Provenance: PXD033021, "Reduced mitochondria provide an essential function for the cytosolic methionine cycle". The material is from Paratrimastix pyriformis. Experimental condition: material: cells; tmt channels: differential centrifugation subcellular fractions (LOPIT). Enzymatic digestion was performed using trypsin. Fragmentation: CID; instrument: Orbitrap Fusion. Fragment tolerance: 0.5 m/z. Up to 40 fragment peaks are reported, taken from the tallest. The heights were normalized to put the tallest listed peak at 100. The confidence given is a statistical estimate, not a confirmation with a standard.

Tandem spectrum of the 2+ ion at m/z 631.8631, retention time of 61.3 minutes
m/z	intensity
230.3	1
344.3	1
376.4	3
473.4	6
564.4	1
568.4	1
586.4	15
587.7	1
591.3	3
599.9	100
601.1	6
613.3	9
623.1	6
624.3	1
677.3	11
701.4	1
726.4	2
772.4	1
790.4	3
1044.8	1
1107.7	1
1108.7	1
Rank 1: (+229.16)-NM(+15.99)ADLPK(+229.16) - 0.99
Modified residues: a TMT 6/10/11-plex tag on the N-terminus, oxidation on M2 and a TMT 6/10/11-plex tag on K7; Molecular formula: C49[13C]8H97N11[15N]2O16S; Calculated monoisotopic mass: 1261.7106 Da; Mass error: +0.8 ppm; Matched intensity: 22%; Bonds covered: 3 of 6; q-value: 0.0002; Measured neutral mass: 1261.712 Da; Stretches of unproven order: N1-D4
Ion assignments:
376.4: y1
586.4: y3
623.1: precursor-18^2+
677.3: b4
790.4: b5